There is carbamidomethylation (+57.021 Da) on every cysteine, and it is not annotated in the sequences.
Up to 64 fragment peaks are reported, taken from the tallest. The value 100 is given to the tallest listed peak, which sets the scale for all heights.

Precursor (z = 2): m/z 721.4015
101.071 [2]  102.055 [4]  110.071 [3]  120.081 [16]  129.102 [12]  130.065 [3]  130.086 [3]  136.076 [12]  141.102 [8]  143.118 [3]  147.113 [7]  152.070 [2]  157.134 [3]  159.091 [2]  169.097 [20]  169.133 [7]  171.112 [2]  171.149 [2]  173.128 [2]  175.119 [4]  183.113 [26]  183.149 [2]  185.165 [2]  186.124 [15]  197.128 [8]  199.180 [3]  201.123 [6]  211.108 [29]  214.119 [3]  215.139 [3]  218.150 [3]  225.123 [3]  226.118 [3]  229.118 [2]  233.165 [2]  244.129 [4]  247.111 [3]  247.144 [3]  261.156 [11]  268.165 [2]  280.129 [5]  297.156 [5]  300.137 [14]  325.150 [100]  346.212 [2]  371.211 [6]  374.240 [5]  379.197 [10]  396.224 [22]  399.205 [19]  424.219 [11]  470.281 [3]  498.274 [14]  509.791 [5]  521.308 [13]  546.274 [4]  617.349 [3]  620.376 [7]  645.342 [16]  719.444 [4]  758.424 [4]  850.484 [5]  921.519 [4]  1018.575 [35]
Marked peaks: y1+ +K = 147.11 | y2+ +N = 261.16 | y3+ +I = 374.24 | y4+ +F = 521.31 | y5+ +V = 620.38 | y6+ +V = 719.44 | y7+ +M = 850.48 | y8+ +A = 921.52 | y9+ +P = 1018.58 | y9++ = 509.79 | b2+ +[-17.0265]-QV = 211.11 | b3+ +N = 325.15 | b4+ +V = 424.22 | y1-H2O+ = 129.10 | y1-NH3+ = 130.09 | y2-NH3+ = 244.13 | a2+ = 183.11 | a3+ = 297.16 | a4+ = 396.22 | PA-CO internal = 141.10 | PA internal = 169.10 | VP-CO internal = 169.13 | VN-CO internal = 186.12 | VP internal = 197.13 | VN internal = 214.12 | VF internal = 247.14 | VPA internal = 268.17 | PAM internal = 300.14 | VVF internal = 346.21 | VPAM internal = 399.21 | PAMVV internal = 498.27 | PAMVVF internal = 645.34 | imm. Q = 101.07 | imm. F = 120.08
Proposed sequence: [-17.0265]-QVNVPAMVVFINK
Confidence in the match: 99%
Runners-up: nothing close
Error: +5.9 ppm | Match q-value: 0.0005 | Source protein: Elongation factor Tu (tuf, B5Y989)

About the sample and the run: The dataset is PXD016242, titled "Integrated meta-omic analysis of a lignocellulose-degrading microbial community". The sample: organism: SEM1b microbial consortium (Ruminiclostridium thermocellum, Coprothermobacter proteolyticus, Methanothermobacter thermautotrophicus and others); material: cells from culture; medium: spruce cellulose medium; time: 23 h. Protease used: trypsin. Instrument = Q Exactive; fragmentation = HCD.